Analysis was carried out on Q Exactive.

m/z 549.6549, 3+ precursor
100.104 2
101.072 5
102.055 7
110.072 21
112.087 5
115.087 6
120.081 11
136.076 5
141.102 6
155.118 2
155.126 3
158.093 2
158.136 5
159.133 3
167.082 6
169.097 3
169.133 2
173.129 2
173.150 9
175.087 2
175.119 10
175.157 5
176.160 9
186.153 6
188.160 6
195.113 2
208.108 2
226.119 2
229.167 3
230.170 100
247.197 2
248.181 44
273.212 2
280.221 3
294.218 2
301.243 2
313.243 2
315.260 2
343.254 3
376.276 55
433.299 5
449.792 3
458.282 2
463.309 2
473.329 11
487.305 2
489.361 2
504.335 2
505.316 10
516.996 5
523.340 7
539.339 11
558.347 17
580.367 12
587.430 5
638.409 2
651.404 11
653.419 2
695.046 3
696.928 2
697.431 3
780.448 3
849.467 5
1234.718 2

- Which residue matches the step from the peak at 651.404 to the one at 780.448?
  Here the gap is 129.044, a match for glutamate (E) with its residue mass of 129.043.

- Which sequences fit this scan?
  (+229.16)-K(+229.16)LS(+79.97)EAGFK(+229.16)
Certainty: 99%
Also possible: none found

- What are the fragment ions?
  cleaved tag at 230.170; y1 at 376.276; y3 at 580.367; imm F at 120.081; y4 at 651.404; imm E at 102.055; y2 at 523.340; prec-98^3 at 516.996; b1 at 587.430; y5 at 780.448; b4-98^2 at 449.792; b1^2 at 294.218

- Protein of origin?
  WD repeat-containing protein 47 (WDR47, O94967), residues 181 to 188.

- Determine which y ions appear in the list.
  y1, y2, y3, y4 and y5.

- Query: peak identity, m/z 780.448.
  That peak, m/z 780.448, is y5: the last 5 residues (EAGFK), charge 1+.

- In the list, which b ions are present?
  b1.